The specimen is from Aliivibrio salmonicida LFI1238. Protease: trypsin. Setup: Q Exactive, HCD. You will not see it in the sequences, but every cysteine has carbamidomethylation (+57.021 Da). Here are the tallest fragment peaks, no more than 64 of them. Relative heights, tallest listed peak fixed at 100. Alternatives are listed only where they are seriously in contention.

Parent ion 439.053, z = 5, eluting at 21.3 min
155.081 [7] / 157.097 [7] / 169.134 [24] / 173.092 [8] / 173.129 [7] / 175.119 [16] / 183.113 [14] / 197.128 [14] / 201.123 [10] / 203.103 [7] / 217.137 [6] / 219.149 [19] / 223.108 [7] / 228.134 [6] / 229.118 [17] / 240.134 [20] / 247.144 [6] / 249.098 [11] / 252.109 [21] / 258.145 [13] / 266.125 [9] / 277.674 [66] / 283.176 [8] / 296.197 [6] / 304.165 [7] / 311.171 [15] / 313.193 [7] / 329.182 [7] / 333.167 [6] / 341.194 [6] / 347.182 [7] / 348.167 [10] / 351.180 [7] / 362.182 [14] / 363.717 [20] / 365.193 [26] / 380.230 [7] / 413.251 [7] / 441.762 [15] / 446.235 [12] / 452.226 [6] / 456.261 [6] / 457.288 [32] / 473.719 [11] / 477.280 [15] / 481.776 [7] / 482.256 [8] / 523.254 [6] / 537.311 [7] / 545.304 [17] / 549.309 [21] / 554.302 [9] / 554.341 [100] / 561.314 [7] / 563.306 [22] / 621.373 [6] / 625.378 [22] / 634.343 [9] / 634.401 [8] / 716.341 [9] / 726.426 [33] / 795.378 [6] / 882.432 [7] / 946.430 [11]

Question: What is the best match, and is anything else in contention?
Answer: HNVTKPVVSYIAGVTAPPGKR
Posterior probability: 99%
Other possibilities: n/a

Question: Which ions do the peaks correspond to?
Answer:
m/z 155.081: internal PG
m/z 157.097: internal GV
m/z 169.134: internal PV-CO
m/z 173.092: internal TA
m/z 173.129: internal VT-CO
m/z 175.119: y1
m/z 183.113: internal VT-H2O
m/z 197.128: internal PV
m/z 201.123: internal VT
m/z 228.134: internal AGV
m/z 240.134: internal GVT-H2O
m/z 252.109: b2
m/z 258.145: internal GVT
m/z 277.674: y5++
m/z 283.176: internal PGK
m/z 296.197: internal PVV
m/z 313.193: y6++
m/z 329.182: internal AGVT
m/z 333.167: b3-H2O
m/z 351.180: b3
m/z 363.717: y7++
m/z 380.230: internal PPGK
m/z 413.251: y8++
m/z 441.762: y9++
m/z 452.226: b4
m/z 457.288: y4
m/z 477.280: y10++
m/z 481.776: b9++
m/z 537.311: y5-NH3
m/z 554.302: b10-H2O++
m/z 554.341: y5
m/z 563.306: b10++
m/z 625.378: y6
m/z 726.426: y7
Probably mixed in: QHVPVFVTEDM(ox)IGHK, charge 4, m/z 438.97; its peaks: b2 266.125, y3 341.194, b3 365.193, b5 561.314, y6 716.341, y8 946.430